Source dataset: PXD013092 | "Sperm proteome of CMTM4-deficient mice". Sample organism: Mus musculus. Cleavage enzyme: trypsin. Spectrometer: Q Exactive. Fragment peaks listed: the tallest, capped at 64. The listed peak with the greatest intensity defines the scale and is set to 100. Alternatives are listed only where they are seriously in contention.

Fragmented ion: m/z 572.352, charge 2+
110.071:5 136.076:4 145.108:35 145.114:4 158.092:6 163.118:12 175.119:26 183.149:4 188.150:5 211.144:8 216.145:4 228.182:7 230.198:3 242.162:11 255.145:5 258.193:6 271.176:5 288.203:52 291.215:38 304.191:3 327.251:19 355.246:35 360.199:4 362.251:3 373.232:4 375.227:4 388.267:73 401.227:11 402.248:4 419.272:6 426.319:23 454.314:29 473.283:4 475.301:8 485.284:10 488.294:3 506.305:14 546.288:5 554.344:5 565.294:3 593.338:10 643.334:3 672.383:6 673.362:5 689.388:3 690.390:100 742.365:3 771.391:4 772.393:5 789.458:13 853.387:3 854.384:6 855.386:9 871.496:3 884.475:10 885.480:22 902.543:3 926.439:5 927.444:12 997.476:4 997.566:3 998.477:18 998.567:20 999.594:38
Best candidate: (+144.10)-PLVPSSQK(+144.10), 0.99
PTMs: an iTRAQ 4-plex tag on the N-terminus and an iTRAQ 4-plex tag on K8 | Intensity explained: 43% | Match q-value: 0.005 | Measured neutral mass: 1142.689 Da
Fragment assignments: 145.108 cleaved tag; 242.162 b1; 291.215 y1; 327.251 a2; 355.246 b2; 402.248 y2-NH3; 419.272 y2; 426.319 a3; 454.314 b3; 488.294 y3-H2O; 506.305 y3; 593.338 y4; 672.383 y5-H2O; 673.362 y5-NH3; 690.390 y5; 789.458 y6; 902.543 y7